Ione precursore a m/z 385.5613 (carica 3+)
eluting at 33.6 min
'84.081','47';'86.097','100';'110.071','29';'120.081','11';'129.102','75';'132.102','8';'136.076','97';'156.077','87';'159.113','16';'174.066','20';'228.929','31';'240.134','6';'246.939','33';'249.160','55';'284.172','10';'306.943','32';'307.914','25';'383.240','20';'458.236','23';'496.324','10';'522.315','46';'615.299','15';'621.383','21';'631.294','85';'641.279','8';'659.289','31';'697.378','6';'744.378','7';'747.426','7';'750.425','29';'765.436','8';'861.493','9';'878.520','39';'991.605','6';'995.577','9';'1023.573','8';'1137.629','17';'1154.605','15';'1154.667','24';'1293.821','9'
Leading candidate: YIKEVPRHL, probability 99%
Modified residues: none
Monoisotopic mass: 1153.6608 Da
Bonds covered: 6 of 8
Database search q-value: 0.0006
Source protein: Histone RNA hairpin-binding protein (SLBP, Q14493)
Peak labels:
  84.081 imm(K-NH3)
  86.097 imm(L/I)
  110.071 imm(H)
  132.102 y1
  136.076 imm(Y)
  249.160 a2
  522.315 y4
  621.383 y5
  750.425 y6
  861.493 y7-NH3
  878.520 y7
  991.605 y8
  995.577 a8
  1023.573 b8
  1154.667 parent

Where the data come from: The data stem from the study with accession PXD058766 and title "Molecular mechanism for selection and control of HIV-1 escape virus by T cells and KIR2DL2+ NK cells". The study's record names Homo sapiens and Human immunodeficiency virus 1. Sample details: strain: CD4.221-C*12:02; material: B lymphoblastoid cells; treatment: HIV-1 NL4-3 PolV472A infection; genotype: virus Pol V472A mutant; time: 3 days post infection; extract: HLA class I peptides (W6/32 immunoprecipitation); fraction: odd fraction pool. Prep note: protease digestion skipped. Instrument used: Q Exactive HF.